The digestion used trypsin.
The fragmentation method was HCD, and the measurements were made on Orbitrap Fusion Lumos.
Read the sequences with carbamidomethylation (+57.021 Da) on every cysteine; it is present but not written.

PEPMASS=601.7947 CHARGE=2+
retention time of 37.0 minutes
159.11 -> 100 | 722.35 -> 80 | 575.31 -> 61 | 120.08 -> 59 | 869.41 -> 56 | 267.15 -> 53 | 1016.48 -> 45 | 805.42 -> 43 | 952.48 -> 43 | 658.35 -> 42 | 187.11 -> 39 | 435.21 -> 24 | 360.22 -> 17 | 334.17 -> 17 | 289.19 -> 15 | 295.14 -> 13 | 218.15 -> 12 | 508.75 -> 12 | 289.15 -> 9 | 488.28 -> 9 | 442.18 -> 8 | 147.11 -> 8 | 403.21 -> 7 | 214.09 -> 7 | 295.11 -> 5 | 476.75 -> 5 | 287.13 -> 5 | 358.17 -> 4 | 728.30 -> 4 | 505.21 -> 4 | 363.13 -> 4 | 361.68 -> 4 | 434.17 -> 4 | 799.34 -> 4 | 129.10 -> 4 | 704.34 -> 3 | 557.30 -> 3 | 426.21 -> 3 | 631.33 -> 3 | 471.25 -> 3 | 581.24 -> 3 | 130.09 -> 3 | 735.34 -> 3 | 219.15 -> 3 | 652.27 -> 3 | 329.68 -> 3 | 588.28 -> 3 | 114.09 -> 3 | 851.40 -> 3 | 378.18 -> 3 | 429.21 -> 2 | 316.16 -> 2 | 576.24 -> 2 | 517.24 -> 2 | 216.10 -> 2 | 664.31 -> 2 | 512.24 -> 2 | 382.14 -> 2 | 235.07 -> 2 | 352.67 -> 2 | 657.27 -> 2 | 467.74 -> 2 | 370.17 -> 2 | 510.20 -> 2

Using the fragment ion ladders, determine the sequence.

In neutral form, the 2+ precursor at m/z 601.7947 has a mass of 1201.575 Da.

y ladder, starting at 19.018 for water plus a proton, read from the C-terminus:
y1 147.11: +128.09 = K
y2 218.15: +71.04 = A
y3 289.19: +71.04 = A
y4 360.22: +71.03 = A
y5 488.28: +128.06 = Q
y6 575.31: +87.03 = S
y7 722.35: +147.04 = M(+15.99)
y8 869.41: +147.06 = F
y9 1016.48: +147.07 = F
Last y ion to MH+: 186.10 = a gap that could be S + V

b series read N-terminus first; origin at a proton (1.007):
b2 187.11: +186.10 = a gap that could be S + V
b3 334.17: +147.06 = F

Partial sequence: [186.10 Da]FFM(+15.99)SQAAAK.

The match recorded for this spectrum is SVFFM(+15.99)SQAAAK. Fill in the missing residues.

- SV: calculated 186.100, observed 186.10
The peptide's calculated mass is 1201.580 Da.

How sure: 0.99
Assignments:
ion	m/z
immonium F	120.08
y1-H2O	129.10
y1-NH3	130.09
y1	147.11
a2	159.11
b2	187.11
internal-SQ	216.10
y2	218.15
internal-M(+15.99)S	235.07
internal-FF-CO	267.15
internal-SQA	287.13
y3	289.19
internal-FM(+15.99)	295.11
internal-FF	295.14
b3-H2O	316.16
y7-CH4SO(2+)	329.68
b3	334.17
y7-H2O(2+)	352.67
internal-SQAA	358.17
y4	360.22
y7(2+)	361.68
internal-M(+15.99)SQ	363.13
internal-FM(+15.99)S	382.14
y8-CH4SO(2+)	403.21
y8-H2O(2+)	426.21
internal-M(+15.99)SQA	434.17
y8(2+)	435.21
internal-FFM(+15.99)	442.18
y5-NH3	471.25
y9-CH4SO(2+)	476.75
y5	488.28
y9(2+)	508.75
internal-FM(+15.99)SQ	510.20
y6-H2O	557.30
y6	575.31
y7-CH4SO	658.35
y7-H2O	704.34
y7	722.35
y8-CH4SO	805.42
y8-H2O	851.40
y8	869.41
y9-CH4SO	952.48
y9	1016.48